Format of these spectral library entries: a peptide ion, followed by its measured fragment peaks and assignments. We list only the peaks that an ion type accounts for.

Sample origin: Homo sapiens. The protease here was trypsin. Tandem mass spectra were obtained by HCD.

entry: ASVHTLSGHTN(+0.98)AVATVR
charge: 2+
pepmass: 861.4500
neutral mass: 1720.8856
Peak;mz;I(rel);ion
1;175.118;432;y1
2;239.112;139;internal HT
3;367.206;126;a4
4;395.204;462;b4
5;446.269;108;y4
6;478.241;344;b5-H2O
7;496.249;444;b5
8;591.323;284;b6-H2O
9;609.330;116;b6
10;616.374;435;y6
11;664.349;265;y13++
12;678.351;131;b7-H2O
13;723.873;372;y14-H2O++
14;731.401;118;y7
15;732.878;657;y14++
16;782.411;86;y15++
17;832.446;330;y8
18;852.449;802;parent-H2O++
19;969.508;276;y9
20;1026.533;515;y10
21;1113.562;999;y11
22;1226.645;652;y12
23;1327.692;684;y13
Confidence: 0.99

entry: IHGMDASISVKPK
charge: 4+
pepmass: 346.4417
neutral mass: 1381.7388
Peak;mz;I(rel);ion
1;110.072;181;immonium H
2;129.102;999;y1-H2O
3;130.087;120;y1-NH3
4;147.113;165;y1
5;159.077;188;internal AS
6;173.129;946;internal SI-CO
7;187.072;76;internal DA
8;195.088;88;internal HG
9;201.124;200;internal SI
10;226.155;323;y2-H2O
11;244.166;608;y2
12;251.150;569;b2
13;279.684;61;y5++
14;308.172;787;b3
15;354.252;60;y3-H2O
16;372.261;221;y3
17;441.156;124;internal HGMD
18;471.330;131;y4
19;554.239;154;b5
20;558.361;988;y5
21;671.447;87;y6
Confidence: 0.99

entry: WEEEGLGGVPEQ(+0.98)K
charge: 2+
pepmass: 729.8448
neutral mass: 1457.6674
Peak;mz;I(rel);ion
1;159.092;499;immonium W
2;227.103;75;internal PE
3;241.082;55;internal EE-H2O
4;258.145;87;y2-H2O
5;259.093;73;internal EE
6;276.156;157;y2
7;288.135;217;a2
8;316.130;403;b2
9;356.146;120;internal PEQ(+0.98)
10;445.173;143;b3
11;484.241;57;y4-H2O
12;502.252;999;y4
13;658.341;82;y6
14;715.363;436;y7
15;828.448;104;y8
16;885.469;269;y9
17;1014.511;156;y10
18;1143.555;274;y11
19;1272.597;80;y12
Confidence: 0.99